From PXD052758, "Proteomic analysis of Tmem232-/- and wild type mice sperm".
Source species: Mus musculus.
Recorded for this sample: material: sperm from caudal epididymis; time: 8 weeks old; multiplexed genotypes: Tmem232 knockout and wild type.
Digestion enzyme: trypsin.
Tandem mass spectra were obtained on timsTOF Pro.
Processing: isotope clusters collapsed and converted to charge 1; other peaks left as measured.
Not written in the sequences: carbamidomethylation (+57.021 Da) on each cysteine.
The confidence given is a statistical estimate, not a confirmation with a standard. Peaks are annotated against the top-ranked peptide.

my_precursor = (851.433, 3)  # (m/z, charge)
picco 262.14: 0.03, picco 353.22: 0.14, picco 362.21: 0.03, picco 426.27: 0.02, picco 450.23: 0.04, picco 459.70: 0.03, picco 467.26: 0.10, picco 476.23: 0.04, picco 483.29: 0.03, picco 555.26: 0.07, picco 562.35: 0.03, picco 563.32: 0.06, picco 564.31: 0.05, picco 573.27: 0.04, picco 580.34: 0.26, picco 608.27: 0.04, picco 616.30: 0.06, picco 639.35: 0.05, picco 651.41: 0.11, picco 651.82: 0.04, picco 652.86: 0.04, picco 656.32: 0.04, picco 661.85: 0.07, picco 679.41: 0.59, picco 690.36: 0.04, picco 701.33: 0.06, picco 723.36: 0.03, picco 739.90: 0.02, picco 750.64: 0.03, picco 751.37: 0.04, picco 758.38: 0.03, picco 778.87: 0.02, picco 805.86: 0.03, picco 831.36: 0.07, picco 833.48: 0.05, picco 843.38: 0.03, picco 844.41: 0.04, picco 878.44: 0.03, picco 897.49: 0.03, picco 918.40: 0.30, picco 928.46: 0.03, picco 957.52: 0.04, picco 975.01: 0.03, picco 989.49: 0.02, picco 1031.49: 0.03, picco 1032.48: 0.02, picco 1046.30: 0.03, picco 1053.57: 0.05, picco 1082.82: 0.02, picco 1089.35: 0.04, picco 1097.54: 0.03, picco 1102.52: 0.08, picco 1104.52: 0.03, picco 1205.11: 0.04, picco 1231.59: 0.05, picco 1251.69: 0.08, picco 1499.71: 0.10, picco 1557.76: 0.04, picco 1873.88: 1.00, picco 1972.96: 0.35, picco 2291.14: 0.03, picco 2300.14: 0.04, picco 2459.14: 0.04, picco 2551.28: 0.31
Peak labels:
* 262.14 = y2+
* 476.23 = y4+
* 831.36 = y7+
* 918.40 = y8+
* 459.70 = y8++
* 1031.49 = y9+
* 1102.52 = y10+
* 1499.71 = y15+
* 778.87 = y16++
* 1873.88 = y19+
* 1972.96 = y20+
* 353.22 = b4+
* 467.26 = b5+
* 580.34 = b6+
* 679.41 = b7+
* 833.48 = b9+
* 1053.57 = b11+
* 1251.69 = b13+
* 2291.14 = b24+
* 450.23 = b5-NH3+
* 563.32 = b6-NH3+
* 651.41 = a7+
* 573.27 = internal-PGYGPT
Suggested sequence: PGVVNIVPGYGPTAGAAISSHMDVDK
ID confidence: confident, 99%
Modified residues: none | Molecular formula: C112H178N30O36S | Intensity explained: 67% | Backbone bonds with an ion: 14 of 25 | From protein: Aldehyde dehydrogenase 1A1 (Aldh1a1, P24549) | Position in protein: 216-241 | Species: Mus musculus | Peptide ends: one end was not made by the enzyme | Order not shown by the fragments: P1-V4, P8-G9, P12-T13, A14-A16, S20-M22, D23-V24, D25-K26